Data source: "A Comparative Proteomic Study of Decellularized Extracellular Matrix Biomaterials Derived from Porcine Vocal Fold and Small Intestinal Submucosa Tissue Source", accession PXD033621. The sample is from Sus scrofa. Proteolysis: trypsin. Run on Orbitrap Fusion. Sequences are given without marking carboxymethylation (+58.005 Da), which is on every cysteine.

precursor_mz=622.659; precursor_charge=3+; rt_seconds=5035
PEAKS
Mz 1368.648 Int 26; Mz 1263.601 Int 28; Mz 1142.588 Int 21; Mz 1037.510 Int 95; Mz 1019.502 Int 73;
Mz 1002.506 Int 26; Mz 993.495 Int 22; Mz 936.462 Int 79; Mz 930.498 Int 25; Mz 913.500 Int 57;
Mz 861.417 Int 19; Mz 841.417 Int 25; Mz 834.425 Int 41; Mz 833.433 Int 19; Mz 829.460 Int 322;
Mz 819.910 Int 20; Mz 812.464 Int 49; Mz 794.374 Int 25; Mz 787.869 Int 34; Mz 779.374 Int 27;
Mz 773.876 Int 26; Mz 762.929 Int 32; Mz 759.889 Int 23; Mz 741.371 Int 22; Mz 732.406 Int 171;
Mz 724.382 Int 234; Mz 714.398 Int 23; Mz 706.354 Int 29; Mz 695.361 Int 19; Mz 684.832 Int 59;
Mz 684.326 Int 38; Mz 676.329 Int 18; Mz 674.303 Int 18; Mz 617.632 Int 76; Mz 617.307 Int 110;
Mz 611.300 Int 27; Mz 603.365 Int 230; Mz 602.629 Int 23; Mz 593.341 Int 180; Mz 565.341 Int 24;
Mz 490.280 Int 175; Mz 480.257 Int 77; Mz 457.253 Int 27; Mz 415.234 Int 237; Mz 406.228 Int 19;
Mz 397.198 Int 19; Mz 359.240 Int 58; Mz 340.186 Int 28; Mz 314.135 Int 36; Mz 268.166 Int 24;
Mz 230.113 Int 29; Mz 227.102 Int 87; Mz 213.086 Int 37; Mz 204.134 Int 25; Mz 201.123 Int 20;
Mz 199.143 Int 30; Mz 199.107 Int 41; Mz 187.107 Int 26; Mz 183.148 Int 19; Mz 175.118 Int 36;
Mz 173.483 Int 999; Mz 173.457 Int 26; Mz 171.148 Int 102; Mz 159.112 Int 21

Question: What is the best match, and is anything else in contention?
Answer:
1. TQIHIMPDTPEIMLAR - high, 99%

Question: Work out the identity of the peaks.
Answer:
175.12 → y1
359.24 → y3
490.28 → y4
603.37 → y5
732.41 → y6
829.46 → y7
415.23 → y7^2
1142.59 → y10
230.11 → b2
480.26 → b4
593.34 → b5
724.38 → b6
936.46 → b8
1037.51 → b9
1263.60 → b11
714.40 → y6-H2O
406.23 → y7-H2O^2
213.09 → b2-NH3
1019.50 → b9-H2O
199.11 → TP internal
227.10 → PE internal
314.14 → PDT internal
340.19 → PEI internal

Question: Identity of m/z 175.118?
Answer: m/z 175.118 is identified as y1, representing the last residue (R), charge 1+.

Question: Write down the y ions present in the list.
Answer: y1, y3, y4, y5, y6, y7 and y10.

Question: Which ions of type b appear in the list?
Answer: b2, b4, b5, b6, b8, b9 and b11.